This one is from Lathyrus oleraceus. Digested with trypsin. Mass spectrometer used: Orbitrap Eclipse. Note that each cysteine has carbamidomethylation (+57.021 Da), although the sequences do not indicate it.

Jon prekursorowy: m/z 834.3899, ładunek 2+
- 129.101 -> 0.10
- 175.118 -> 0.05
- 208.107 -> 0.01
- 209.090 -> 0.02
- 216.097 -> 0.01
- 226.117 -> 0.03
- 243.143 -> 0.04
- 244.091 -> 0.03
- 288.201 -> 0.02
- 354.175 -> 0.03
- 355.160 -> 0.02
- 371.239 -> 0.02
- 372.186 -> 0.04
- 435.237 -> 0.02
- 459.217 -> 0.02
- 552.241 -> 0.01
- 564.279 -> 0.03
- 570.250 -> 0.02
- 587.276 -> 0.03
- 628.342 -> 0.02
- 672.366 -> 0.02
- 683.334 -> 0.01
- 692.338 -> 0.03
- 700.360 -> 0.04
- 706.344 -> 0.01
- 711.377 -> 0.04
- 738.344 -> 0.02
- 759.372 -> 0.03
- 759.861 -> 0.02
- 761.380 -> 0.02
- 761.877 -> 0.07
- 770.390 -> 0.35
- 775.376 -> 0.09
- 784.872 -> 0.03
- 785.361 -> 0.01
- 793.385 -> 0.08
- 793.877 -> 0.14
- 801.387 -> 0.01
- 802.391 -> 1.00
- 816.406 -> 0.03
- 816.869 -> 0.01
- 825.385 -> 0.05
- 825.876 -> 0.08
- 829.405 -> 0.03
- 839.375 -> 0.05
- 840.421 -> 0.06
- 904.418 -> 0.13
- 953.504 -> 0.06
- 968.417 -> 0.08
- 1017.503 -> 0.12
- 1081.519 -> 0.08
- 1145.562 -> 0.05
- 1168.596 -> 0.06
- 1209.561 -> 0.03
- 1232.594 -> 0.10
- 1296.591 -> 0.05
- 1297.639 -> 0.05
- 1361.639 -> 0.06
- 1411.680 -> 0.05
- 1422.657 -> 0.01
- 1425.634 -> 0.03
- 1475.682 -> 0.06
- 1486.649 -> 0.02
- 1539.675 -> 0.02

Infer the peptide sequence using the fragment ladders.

The precursor is at m/z 834.3899, its charge is 2+, and its neutral mass is 1666.765 Da.

y ions, from the C-terminus, starting at water plus a proton (19.018):
y1 175.118: +156.100 = R
y2 288.201: +113.083 = L/I
y3 435.237: +147.036 = M(+15.99)
y4 564.279: +129.042 = E
y5 692.338: +128.059 = Q
y6 839.375: +147.037 = M(+15.99)
y7 968.417: +129.042 = E
y9 1209.561: +241.144 = possibly L/I + Q (order not shown)
y10 1296.591: +87.030 = S
y11 1425.634: +129.043 = E
y12 1539.675: +114.041 = N
MH+ - last y ion: 128.10 = K

Stepping through the b ions from the N-terminus, beginning from a proton (1.007):
b2 243.143: +242.136 = possibly E + L/I, or K + N (order not shown)
b3 372.186: +129.043 = E
b4 459.217: +87.031 = S
b5 587.276: +128.059 = Q
b6 700.360: +113.084 = L/I
b7 829.405: +129.045 = E

Matched peptide: KNESQLEM[Oxidation]QEM[Oxidation]IR. Calculated mass: 1666.765 Da. The ladders do not distinguish L from I.

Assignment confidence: 0.99
Matched peaks: 175.12 -> y1 | 226.12 -> b2-NH3 | 243.14 -> b2 | 288.20 -> y2 | 354.18 -> b3-H2O | 355.16 -> b3-NH3 | 371.24 -> y3-CH4SO | 372.19 -> b3 | 435.24 -> y3 | 459.22 -> b4 | 564.28 -> y4 | 570.25 -> b5-NH3 | 587.28 -> b5 | 628.34 -> y5-CH4SO | 672.37 -> a6 | 683.33 -> b6-NH3 | 692.34 -> y5 | 700.36 -> b6 | 775.38 -> y6-CH4SO | 802.39 -> precursor-CH4SO^2 | 825.39 -> precursor-H2O^2 | 825.88 -> precursor-NH3^2 | 829.41 -> b7 | 839.38 -> y6 | 904.42 -> y7-CH4SO | 968.42 -> y7 | 1017.50 -> y8-CH4SO | 1145.56 -> y9-CH4SO | 1209.56 -> y9 | 1232.59 -> y10-CH4SO | 1296.59 -> y10 | 1361.64 -> y11-CH4SO | 1425.63 -> y11 | 1475.68 -> y12-CH4SO | 1539.68 -> y12